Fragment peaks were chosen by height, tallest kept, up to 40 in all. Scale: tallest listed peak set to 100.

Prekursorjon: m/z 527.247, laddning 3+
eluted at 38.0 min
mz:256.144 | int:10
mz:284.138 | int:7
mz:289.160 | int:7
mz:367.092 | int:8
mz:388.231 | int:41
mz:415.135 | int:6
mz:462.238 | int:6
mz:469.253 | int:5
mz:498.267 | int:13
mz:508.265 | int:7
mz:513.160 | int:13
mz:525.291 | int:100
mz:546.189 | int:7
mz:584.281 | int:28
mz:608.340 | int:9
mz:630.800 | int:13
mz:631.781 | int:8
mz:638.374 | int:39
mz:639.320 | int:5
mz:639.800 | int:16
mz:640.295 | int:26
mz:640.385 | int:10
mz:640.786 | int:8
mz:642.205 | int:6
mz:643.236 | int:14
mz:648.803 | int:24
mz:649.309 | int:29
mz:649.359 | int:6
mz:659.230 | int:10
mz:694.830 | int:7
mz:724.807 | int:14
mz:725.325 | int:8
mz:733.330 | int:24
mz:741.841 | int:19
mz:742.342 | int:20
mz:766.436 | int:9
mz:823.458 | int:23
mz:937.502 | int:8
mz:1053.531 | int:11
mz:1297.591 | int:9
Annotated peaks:
289.160  y2
388.231  y3
525.291  y4
638.374  y5
766.436  y6
823.458  y7
937.502  y8
469.253  y8^2
584.281  y10^2
648.803  y11^2
741.841  y12^2
284.138  b2
643.236  b5
508.265  y4-NH3
639.800  y11-H2O^2
640.295  y11-NH3^2
733.330  y12-NH3^2
256.144  a2
649.309  y11^2 isotope
742.342  y12^2 isotope
Hits:
* PWEDDNGQIHVNR [high, 99%]
Share of listed intensity explained: 72% | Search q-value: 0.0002 | Measured neutral mass: 1578.719 Da | Order not fixed by the main ion series: N12-R13

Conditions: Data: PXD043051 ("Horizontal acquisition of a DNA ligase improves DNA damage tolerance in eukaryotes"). Derived from Adineta vaga. Experimental condition: material: whole animal soluble protein extract. The protease used was trypsin. Mass spectrometer used: timsTOF Pro.